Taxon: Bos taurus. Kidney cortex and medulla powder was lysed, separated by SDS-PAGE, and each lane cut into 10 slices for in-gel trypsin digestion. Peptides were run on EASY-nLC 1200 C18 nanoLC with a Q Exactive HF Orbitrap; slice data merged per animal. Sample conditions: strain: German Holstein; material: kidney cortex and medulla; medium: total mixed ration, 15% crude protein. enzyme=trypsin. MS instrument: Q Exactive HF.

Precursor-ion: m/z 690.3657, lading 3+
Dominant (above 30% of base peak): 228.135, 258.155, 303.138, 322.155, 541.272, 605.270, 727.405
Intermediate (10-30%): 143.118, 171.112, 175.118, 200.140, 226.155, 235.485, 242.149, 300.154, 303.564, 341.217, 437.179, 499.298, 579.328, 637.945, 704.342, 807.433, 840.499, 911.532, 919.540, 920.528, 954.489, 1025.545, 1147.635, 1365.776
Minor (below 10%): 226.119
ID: LNLPKPQQIDFAVPAN[Deamidated]M[Oxidation]R [99%]
Modifications: deamidation on N16 and oxidation on M17; Molecular formula: C92H149N25O27S; Explained intensity: 72%; Bonds covered: 9 of 17; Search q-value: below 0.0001; Protein match: Persulfide dioxygenase ETHE1, mitochondrial (ETHE1, Q3T094); Taxon: Bos taurus; Observed mass: 2068.075 Da; Order taken from the database: L1-N2, P4-Q8, I9-D10, F11-A12, P14-A15
Peak identities:
| m/z | ion |
|---|---|
| 605.270 | y5 |
| 228.135 | b2 |
| 322.155 | y2 |
| 541.272 | y5-64 |
| 258.155 | y2-64 |
| 303.138 | y5^2 |
| 226.155 | PK internal |
| 175.118 | y1 |
| 1147.635 | b10 |
| 704.342 | y6 |
| 143.118 | AV-28 internal |
| 171.112 | AV internal |
| 242.149 | QI internal |
| 437.179 | y3 |
| 200.140 | a2 |
| 579.328 | PKPQQ internal |
| 919.540 | b8 |
| 1365.776 | b12 |
| 341.217 | b3 |
| 226.119 | PQ internal |